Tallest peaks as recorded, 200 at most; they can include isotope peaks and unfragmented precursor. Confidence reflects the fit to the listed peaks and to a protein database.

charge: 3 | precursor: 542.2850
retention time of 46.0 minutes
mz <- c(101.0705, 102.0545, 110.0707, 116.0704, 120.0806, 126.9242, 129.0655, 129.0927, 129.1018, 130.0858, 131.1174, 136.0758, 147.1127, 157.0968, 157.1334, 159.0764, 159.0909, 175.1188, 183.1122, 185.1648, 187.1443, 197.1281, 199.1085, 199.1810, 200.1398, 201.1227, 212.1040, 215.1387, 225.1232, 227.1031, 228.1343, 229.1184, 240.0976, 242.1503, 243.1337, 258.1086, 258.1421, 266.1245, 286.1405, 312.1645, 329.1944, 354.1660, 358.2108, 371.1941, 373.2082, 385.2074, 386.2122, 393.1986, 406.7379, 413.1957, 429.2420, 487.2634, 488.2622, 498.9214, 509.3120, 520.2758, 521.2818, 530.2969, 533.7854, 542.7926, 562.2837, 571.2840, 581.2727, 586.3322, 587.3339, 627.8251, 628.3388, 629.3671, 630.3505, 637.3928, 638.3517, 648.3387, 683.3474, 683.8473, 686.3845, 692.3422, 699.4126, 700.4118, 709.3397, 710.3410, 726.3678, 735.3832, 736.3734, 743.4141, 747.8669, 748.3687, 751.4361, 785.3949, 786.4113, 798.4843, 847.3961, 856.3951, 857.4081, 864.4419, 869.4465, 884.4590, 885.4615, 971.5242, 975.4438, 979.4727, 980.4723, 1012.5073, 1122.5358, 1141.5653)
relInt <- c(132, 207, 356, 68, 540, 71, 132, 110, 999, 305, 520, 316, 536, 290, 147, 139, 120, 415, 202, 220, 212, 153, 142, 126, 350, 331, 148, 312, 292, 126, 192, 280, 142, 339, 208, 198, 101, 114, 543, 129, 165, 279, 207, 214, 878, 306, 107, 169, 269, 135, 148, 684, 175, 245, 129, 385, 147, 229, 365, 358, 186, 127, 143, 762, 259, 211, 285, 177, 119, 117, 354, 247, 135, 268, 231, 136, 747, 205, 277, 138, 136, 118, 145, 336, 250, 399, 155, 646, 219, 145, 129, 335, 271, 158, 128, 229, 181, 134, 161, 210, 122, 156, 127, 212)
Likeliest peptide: LQELEQVHQFPEK (confidence 0.99)
Modifications: none
Molecular formula: C73H113N19O23
Monoisotopic mass: 1623.8257 Da
Precursor error: +4.6 ppm
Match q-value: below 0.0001
Taxon: Toxoplasma gondii
Stretches of unproven order: L1-Q2, P11-E12
Annotated peaks: 129.1018 is y1-18 | 373.2082 is y3 | 785.3949 is y6 | 120.0806 is immonium F | 147.1127 is y1 | 748.3687 is y12-17^2+ 13C | 520.2758 is y4 | 110.0707 is immonium H | 242.1503 is b2 | 130.0858 is y1-17 | 225.1232 is b2-17 | 354.1660 is b3-17 | 747.8669 is y12-17^2+ | 648.3387 is y5 | 884.4590 is y7 | 371.1941 is b3 | 1141.5653 is y9 | 627.8251 is y10^2+ | 102.0545 is immonium E | 562.2837 is y9-18^2+ | 885.4615 is y7 13C | 393.1986 is y6^2+ | 1012.5073 is y8 | 521.2818 is y4 13C | 692.3422 is y11^2+ | 683.3474 is y11-18^2+ | 413.1957 is int. HQF | 101.0705 is immonium Q | 571.2840 is y9^2+ | 258.1421 is y2-18
Likely interfering peptide: GVEVIVGTPGR/2 at m/z 542.31, with 157.0968 is b2 | 175.1188 is y1 | 286.1405 is b3 | 329.1944 is y3 | 385.2074 is b4 | 487.2634 is y5 | 586.3322 is y6 | 699.4126 is y7 | 798.4843 is y8

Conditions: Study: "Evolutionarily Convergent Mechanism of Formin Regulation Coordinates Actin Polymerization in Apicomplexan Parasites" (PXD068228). This sample is of Toxoplasma gondii ME49 origin. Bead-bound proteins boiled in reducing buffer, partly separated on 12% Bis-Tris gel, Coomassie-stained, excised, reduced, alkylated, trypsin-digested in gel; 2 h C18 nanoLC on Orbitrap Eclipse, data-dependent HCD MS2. Sample conditions: strain: ME49; extract: in-gel tryptic digest. The digestion used trypsin. Which instrument? Orbitrap Eclipse.